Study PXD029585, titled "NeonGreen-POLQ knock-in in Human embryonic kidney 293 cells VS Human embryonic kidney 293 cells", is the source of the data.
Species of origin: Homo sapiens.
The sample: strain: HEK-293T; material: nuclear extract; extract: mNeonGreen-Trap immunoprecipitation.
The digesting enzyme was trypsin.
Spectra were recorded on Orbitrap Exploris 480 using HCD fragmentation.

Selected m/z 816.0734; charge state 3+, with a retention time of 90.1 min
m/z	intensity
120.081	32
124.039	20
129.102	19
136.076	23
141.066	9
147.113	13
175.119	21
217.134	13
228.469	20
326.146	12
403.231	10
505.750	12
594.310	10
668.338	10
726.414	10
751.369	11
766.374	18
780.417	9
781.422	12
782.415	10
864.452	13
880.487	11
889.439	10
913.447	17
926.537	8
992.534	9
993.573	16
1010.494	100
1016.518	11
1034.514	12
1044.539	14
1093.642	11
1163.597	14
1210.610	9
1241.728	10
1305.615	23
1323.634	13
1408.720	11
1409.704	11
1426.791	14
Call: EYLERELTMASLPFTFDVER
Match confidence: 90%
Modifications: none | Theoretical neutral mass: 2445.1886 Da | Explained intensity: 48% | Backbone bonds with an ion: 8 of 19 | Species: Homo sapiens | Neutral mass: 2445.198 Da
Annotated peaks:
mz,ion
120.08,imm F
136.08,imm Y
175.12,y1
403.23,y3
505.75,y8^2
766.37,y6
913.45,y7
1010.49,y8
1016.52,b8-H2O
1034.51,b8
1210.61,y10
1305.62,b11-H2O
1323.63,b11